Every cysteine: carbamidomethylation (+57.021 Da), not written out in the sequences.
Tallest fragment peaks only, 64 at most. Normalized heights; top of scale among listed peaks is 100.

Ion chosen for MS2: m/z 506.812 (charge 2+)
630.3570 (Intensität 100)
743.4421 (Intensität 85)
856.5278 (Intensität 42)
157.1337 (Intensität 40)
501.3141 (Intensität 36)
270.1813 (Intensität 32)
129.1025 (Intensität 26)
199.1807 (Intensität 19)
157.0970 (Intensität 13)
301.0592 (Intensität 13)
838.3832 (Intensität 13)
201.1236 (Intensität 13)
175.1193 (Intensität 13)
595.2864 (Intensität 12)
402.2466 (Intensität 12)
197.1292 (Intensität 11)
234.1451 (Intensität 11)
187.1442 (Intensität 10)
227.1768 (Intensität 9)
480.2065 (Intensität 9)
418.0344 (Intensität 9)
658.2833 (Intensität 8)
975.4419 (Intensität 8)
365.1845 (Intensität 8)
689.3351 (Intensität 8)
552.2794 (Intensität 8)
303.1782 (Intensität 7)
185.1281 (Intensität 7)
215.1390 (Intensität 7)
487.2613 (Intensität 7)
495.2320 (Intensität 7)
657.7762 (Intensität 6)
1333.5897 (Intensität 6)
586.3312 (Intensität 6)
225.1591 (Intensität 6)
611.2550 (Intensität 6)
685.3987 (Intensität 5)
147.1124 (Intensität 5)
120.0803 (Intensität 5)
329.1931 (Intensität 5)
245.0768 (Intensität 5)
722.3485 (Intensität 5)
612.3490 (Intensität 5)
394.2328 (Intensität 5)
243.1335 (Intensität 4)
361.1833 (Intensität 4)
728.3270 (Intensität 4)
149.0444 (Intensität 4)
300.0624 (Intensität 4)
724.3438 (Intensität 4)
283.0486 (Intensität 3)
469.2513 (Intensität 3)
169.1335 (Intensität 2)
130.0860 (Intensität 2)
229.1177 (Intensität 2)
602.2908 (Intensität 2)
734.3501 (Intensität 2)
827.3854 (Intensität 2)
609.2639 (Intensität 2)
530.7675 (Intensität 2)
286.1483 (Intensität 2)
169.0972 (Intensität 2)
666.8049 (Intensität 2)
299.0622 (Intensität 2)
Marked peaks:
- 175.1193: y1
- 303.1782: y2
- 402.2466: y3
- 501.3141: y4
- 630.3570: y5
- 743.4421: y6
- 856.5278: y7
- 157.0970: b2
- 270.1813: b3
- 286.1483: y2-NH3
- 612.3490: y5-H2O
- 129.1025: a2
- 199.1807: int. LL-CO
- 201.1236: int. EV-CO
- 215.1390: int. LE-CO
- 227.1768: int. LL
- 229.1177: int. EV
- 243.1335: int. LE
Hits:
#1 GVLLEVVQR (confidence 0.99)
Molecular formula: C45H81N13O13 | Monoisotopic mass: 1011.6077 Da | Share of listed intensity explained: 59% | Backbone bonds with an ion: 7 of 8 | Order taken from the database: G1-V2

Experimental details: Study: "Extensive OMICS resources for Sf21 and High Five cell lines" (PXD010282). Species in the dataset: Spodoptera frugiperda and Trichoplusia ni. The sample: strain: High Five; material: cells; extract: tryptic peptides, high pH reversed-phase prefractionated; method: MaxQuant Andromeda peak list, HCD FTMS. The peptides come from proteins digested with trypsin. Charge deconvolution was applied to those fragments whose charge was readable.